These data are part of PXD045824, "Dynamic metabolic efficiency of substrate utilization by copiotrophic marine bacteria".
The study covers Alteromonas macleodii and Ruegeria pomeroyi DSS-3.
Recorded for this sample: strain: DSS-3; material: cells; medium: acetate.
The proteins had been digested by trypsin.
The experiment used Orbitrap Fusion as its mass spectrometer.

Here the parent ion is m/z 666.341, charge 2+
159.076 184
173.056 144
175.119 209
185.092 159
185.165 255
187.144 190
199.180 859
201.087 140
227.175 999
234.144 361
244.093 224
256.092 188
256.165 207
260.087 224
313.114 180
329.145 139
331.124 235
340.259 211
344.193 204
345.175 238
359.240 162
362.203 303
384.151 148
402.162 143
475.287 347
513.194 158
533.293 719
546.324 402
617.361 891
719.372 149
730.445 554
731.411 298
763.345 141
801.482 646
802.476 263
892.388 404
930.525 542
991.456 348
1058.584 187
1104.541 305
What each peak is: 234.144 y2 +SK, 362.203 y3 +Q, 475.287 y4 +L, 546.324 y5 +A, 617.361 y6 +A, 730.445 y7 +I, 801.482 y8 +A, 930.525 y9 +E, 1058.584 y11 +GA, 159.076 b2 +AS, 331.124 b4 +DG, 402.162 b5 +A, 344.193 y3-H2O, 345.175 y3-NH3, 256.092 b3-H2O, 313.114 b4-H2O, 384.151 b5-H2O, 513.194 b6-H2O, 173.056 int. DG, 201.087 int. AE, 244.093 int. DGA, 256.165 int. AIA, 260.087 int. SDG, 329.145 int. GAEA
Top hit: ASDGAEAIAALQSK, 0.99
PTMs: none
Elemental formula: C55H94N16O22
Calculated monoisotopic mass: 1330.6729 Da
Explained intensity: 55%
Protein: Mitochondrial inner membrane protein (SPO3852, Q5LLR9)
Organism: Ruegeria pomeroyi
Residues the ladder does not order: A1-S2, S13-K14
Probable second peptide in the scan: ILLVEDDPTTSK/2 at m/z 665.86, with 227.175 b2, 340.259 b3, 533.293 y5, 763.345 y7, 892.388 y8, 991.456 y9, 1104.541 y10